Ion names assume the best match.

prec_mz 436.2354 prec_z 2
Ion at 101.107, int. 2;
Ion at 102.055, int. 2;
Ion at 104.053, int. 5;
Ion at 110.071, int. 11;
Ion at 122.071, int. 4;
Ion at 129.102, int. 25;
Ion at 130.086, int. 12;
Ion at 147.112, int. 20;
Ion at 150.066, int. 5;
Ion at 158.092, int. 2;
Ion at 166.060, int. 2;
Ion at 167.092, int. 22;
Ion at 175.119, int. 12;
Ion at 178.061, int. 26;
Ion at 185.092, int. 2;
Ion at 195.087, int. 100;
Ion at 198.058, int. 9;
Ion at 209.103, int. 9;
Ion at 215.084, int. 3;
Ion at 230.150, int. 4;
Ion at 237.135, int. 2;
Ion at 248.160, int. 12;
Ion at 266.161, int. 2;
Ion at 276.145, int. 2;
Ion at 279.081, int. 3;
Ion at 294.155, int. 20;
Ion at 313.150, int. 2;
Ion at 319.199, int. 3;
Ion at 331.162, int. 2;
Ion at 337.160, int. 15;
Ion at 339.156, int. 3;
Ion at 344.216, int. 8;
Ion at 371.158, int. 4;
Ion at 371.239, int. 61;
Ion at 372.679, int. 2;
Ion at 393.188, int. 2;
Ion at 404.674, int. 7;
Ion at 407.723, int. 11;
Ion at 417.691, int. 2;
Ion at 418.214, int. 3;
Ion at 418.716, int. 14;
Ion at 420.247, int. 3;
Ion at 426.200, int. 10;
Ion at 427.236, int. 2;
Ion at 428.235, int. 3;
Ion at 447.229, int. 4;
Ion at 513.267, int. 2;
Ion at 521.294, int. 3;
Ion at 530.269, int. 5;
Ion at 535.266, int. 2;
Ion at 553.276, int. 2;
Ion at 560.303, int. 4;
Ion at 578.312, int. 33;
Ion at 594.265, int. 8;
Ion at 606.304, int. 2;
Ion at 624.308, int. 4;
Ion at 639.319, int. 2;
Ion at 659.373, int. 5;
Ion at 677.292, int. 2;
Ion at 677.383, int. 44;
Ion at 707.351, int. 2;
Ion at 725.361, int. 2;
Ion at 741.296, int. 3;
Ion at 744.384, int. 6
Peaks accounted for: 147.11: y1, 248.16: y2, 319.20: y3, 420.25: y4, 521.29: y5, 578.31: y6, 677.38: y7, 407.72: y8(2+), 195.09: b2, 294.16: b3, 553.28: b6, 624.31: b7, 725.36: b8, 129.10: y1-18, 130.09: y1-17, 230.15: y2-18, 560.30: y6-18, 659.37: y7-18, 276.15: b3-18, 535.27: b6-18, 606.30: b7-18, 707.35: b8-18, 167.09: a2, 266.16: a3, 237.14: int HV, 331.16: int GTTA, 101.11: immonium K, 110.07: immonium H
Possible identities:
  GHVGTTATK (0.99)
Mods: none
Molecular formula: C36H62N12O13
Calculated monoisotopic mass: 870.4559 Da
Precursor error: +0.4 ppm
Bonds covered: 8 of 8
Protein: Target of rapamycin complex 2 subunit MAPKAP1 (MAPKAP1, Q9BPZ7)
Position in protein: 167-175
Measured neutral mass: 870.456 Da
Residues whose order the peaks leave open: none

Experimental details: Taxonomy: Homo sapiens. Sample conditions: material: primary fallopian tube epithelial cells. The protein sample was treated with trypsin for digestion. Precursors were fragmented using HCD.